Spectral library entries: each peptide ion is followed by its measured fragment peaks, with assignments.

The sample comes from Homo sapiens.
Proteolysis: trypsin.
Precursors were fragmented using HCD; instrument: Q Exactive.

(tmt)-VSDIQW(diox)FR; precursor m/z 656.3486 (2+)
120.081 25 Imm-F
136.076 24
158.093 15 y1-NH3
174.055 22
175.119 35 y1
178.189 57
202.050 9
230.170 100 whole tag
262.151 21
289.101 14
301.244 20 a1
305.161 16 y2-NH3
322.188 9 y2
329.239 28 b1
376.276 10
393.235 11
458.282 10
472.255 12
491.282 14
523.231 69 y3-NH3
531.299 92 b3
557.350 13
563.340 10
584.200 75
644.384 21 b4
710.410 11
711.413 18
744.448 9 a5
772.444 24 b5
781.401 59 y5
789.470 20
824.500 10
919.510 10
934.456 20
983.460 26 y7
990.511 12 b6
1082.527 10
1136.541 11
1153.569 36
1156.579 23
Assignment confidence: probable, 90%

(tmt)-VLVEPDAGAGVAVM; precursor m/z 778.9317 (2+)
136.076 8
143.118 9 internal VA-CO
149.778 3
149.785 3
150.058 5 y1
171.113 5 internal VA
178.185 5
178.191 9
186.088 3 internal GAG
213.087 17 internal PD
228.134 4 internal AGV
230.170 7 whole tag
249.127 3 y2
284.124 10 internal PDA
301.244 4 a1
323.136 4
329.239 10 b1
341.146 13 internal PDAG
395.156 3
432.756 3
441.761 9
442.323 23 b2
468.274 10
477.280 12
496.786 5
505.790 18
541.392 34 b3
569.820 4
596.352 3
642.440 5 a4
670.435 100 b4
678.378 3
749.419 3
864.503 16 b6-H2O
882.514 28 b6
953.552 11 b7
992.563 6 b8-H2O
1010.573 17 b8
1081.609 7 b9
1138.631 26 b10
Assignment confidence: secure, 99%

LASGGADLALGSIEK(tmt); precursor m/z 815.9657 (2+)
157.133 9 a2
178.188 42
185.128 13 b2
202.082 10 internal SGG
230.170 39 whole tag
233.129 9
244.093 8 internal GAD
248.181 7
255.109 6
261.123 7
273.119 14 internal ASGG
300.155 10 internal ADL
301.114 13 internal GGAD
341.182 8
370.136 14
376.276 47 y1
388.146 19
412.219 5
439.230 6 b6-H2O
441.173 8
459.183 6
483.220 8
505.319 45 y2
527.246 6
546.346 17
554.258 17 b7-H2O
572.268 14 b7
618.403 26 y3
640.331 6
643.399 7
705.435 29 y4
744.448 5 y5-H2O
762.457 100 y5
875.541 60 y6
946.578 43 y7
959.446 5
960.448 6
1059.662 12 y8
1086.565 6
1174.690 10 y9
Assignment confidence: secure, 99%

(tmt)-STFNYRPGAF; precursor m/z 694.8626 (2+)
110.071 12
120.081 23 Imm-F
136.076 35 Imm-Y
155.081 25
166.086 12 y1
175.119 18
178.187 59
181.097 14
226.119 30 internal PGA
230.170 60 whole tag
244.129 11
303.145 11
317.203 14 b1
376.276 21
391.198 34 y4
418.251 18 b2
499.767 13 b6^2
500.269 27
530.273 12 y5-NH3
565.320 17 b3
586.310 14
598.828 14
621.329 16
621.830 100
673.867 14
673.948 21
679.364 36 b4
686.359 11
686.855 12
686.938 14
843.429 15
860.456 13
954.509 11
982.504 33
1073.525 19
1084.525 18
1160.557 20
1231.594 79
1234.600 19
1235.601 56
Assignment confidence: secure, 99%